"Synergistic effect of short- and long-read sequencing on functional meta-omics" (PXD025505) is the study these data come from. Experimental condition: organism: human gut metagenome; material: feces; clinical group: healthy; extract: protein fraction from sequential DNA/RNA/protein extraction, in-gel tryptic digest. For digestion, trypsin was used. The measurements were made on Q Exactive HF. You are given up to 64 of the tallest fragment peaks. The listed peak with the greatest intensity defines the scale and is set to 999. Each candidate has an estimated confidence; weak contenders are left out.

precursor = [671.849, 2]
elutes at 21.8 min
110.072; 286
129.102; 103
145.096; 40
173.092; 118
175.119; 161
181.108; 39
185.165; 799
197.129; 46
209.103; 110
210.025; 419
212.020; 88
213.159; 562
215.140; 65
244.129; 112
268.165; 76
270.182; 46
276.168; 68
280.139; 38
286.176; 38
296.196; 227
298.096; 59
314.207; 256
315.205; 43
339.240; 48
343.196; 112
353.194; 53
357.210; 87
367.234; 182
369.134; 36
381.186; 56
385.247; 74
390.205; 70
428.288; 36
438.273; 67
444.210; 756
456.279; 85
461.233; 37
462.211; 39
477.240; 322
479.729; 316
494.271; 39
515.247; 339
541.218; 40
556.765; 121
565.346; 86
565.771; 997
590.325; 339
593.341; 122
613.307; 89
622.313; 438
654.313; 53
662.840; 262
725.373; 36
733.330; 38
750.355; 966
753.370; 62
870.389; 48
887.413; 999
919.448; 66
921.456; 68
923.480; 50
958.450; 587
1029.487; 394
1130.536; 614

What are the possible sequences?
VLTAAHC(+57.02)ISNTR [confident, 99%]

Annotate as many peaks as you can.
110.072 Imm-H | 145.096 internal-TA-CO | 173.092 internal-TA | 175.119 y1 | 181.108 internal-AH-CO | 185.165 a2 | 197.129 internal-LT-H2O | 209.103 internal-AH | 213.159 b2 | 215.140 internal-LT | 244.129 internal-TAA | 268.165 internal-LTA-H2O | 276.168 y2 | 280.139 internal-AAH | 286.176 internal-LTA | 296.196 b3-H2O | 298.096 internal-HC(+57.02) | 314.207 b3 | 357.210 internal-LTAA | 367.234 b4-H2O | 369.134 internal-AHC(+57.02) | 381.186 internal-TAAH | 385.247 b4 | 390.205 y3 | 428.288 a5 | 438.273 b5-H2O | 444.210 y7²⁺ | 456.279 b5 | 477.240 y4 | 479.729 y8²⁺ | 515.247 y9²⁺ | 556.765 y10-H2O²⁺ | 565.346 a6 | 565.771 y10²⁺ | 590.325 y5 | 593.341 b6 | 613.307 y11-H2O²⁺ | 622.313 y11²⁺ | 662.840 precursor-H2O²⁺ | 725.373 a7 | 733.330 y6-NH3 | 750.355 y6 | 753.370 b7 | 870.389 y7-NH3 | 887.413 y7 | 958.450 y8 | 1029.487 y9 | 1130.536 y10

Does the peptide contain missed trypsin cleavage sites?
None present.

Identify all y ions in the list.
y1, y2, y3, y4, y5, y6, y7, y8, y9, y10 and y11.

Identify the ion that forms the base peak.
Peak m/z 887.413 -> y7: the last 7 residues (HCISNTR), charge 1+.